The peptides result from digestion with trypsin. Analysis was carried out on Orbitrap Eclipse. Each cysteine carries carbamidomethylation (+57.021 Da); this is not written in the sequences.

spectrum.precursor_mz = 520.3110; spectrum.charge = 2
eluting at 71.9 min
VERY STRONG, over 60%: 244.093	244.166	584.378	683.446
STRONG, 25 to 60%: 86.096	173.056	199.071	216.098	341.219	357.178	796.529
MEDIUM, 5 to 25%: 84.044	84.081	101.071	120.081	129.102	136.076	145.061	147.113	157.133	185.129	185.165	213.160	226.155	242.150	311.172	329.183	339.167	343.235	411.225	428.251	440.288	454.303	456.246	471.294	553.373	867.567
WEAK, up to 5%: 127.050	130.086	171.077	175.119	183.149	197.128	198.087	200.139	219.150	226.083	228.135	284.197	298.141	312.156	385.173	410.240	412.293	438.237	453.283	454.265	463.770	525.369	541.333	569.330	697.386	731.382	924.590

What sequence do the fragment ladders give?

Neutral mass 1038.607 Da (precursor m/z 520.3110, 2+).

y series, read from the C-terminus, beginning at water plus a proton (19.018):
y1 147.113: +128.095 = K
y2 244.166: +97.053 = P
y3 343.235: +99.069 = V
y4 471.294: +128.059 = Q
y5 584.378: +113.084 = L/I
y6 683.446: +99.068 = V
y7 796.529: +113.083 = L/I
y8 867.567: +71.038 = A
y9 924.590: +57.023 = G
Delta mass, final y ion to intact peptide (MH+): 115.02 = maybe D

Starting from a proton (1.007), the b series reads from the N-terminus:
b2 173.056: +172.049 = a gap (could be D + G, in either order)
b3 244.093: +71.037 = A
b4 357.178: +113.085 = L/I
b5 456.246: +99.068 = V
b6 569.330: +113.084 = L/I
b7 697.386: +128.056 = Q
Subtracting water and the last b ion from MH+: 324.22 = a gap (residues unknown)

These steps get as far as (115.02 Da)GALVLQVPK, leaving the gaps open. L = Leu or Ile.

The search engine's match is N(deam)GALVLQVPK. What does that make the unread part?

- N(deam): calculated 115.027, observed 115.02
Its calculated mass is 1038.607 Da, and the precursor gives 1038.607.

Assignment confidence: 99%
Peak identities:
147.113  y1
244.166  y2
343.235  y3
471.294  y4
584.378  y5
683.446  y6
796.529  y7
867.567  y8
924.590  y9
173.056  b2
244.093  b3
357.178  b4
456.246  b5
569.330  b6
697.386  b7
129.102  y1-H2O
130.086  y1-NH3
226.155  y2-H2O
453.283  y4-H2O
454.265  y4-NH3
226.083  b3-H2O
339.167  b4-H2O
438.237  b5-H2O
145.061  a2
216.098  a3
329.183  a4
428.251  a5
541.333  a6
157.133  internal-AL-CO
185.129  internal-AL
185.165  internal-LV-CO
197.128  internal-VP
200.139  internal-QV-CO
213.160  internal-LV
228.135  internal-QV
242.150  internal-LQ
284.197  internal-ALV
341.219  internal-VLQ
440.288  internal-VLQV
454.303  internal-LVLQ
84.044  immonium Q-NH3
84.081  immonium K-NH3
86.096  immonium L/I
101.071  immonium Q